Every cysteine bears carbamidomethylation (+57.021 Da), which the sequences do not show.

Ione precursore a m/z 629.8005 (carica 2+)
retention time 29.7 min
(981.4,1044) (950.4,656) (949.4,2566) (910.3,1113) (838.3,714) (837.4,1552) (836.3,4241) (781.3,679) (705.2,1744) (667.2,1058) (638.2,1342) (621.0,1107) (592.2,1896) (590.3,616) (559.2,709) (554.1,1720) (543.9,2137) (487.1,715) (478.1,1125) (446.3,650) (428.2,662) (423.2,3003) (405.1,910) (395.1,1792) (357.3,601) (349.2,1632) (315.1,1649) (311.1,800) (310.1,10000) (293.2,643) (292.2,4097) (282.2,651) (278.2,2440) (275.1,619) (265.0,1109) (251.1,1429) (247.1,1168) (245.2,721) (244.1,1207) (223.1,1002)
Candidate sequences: {"GDHLMINEAMK": 0.99}
PTMs: none | Molecular formula: C52H87N15O17S2 | Calculated monoisotopic mass: 1257.5846 Da | Error: +1.5 ppm | Intensity explained: 74% | Cleavages seen: 8 of 10 | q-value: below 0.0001 | Protein: Pyruvate carboxylase (pyc, Q9KWU4) | Position in protein: 1102-1112 | Protein's organism: Bacillus subtilis | Measured neutral mass: 1257.586 Da
Fragment matches:
m/z 278.2: y2 +MK
m/z 349.2: y3 +A
m/z 478.1: y4 +E
m/z 592.2: y5 +N
m/z 705.2: y6 +I
m/z 836.3: y7 +M
m/z 949.4: y8 +L
m/z 543.9: y9^2 +H
m/z 310.1: b3 +GDH
m/z 423.2: b4 +L
m/z 554.1: b5 +M
m/z 667.2: b6 +I
m/z 781.3: b7 +N
m/z 910.3: b8 +E
m/z 981.4: b9 +A
m/z 292.2: b3-H2O
m/z 405.1: b4-H2O
m/z 282.2: a3
m/z 395.1: a4
m/z 621.0: precursor-H2O^2
m/z 837.4: y7 M+1
m/z 950.4: y8 M+1

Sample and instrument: The specimen is from Bacillus subtilis subsp. subtilis NCIB 3610 = ATCC 6051 = DSM 10. Experimental condition: strain: NCIB 3610; material: pellicle biofilm cells; time: 28 h. Proteolytic enzyme: trypsin. MS/MS fragmentation: HCD. Fragments were measured at unit resolution, so match them within 0.5 m/z.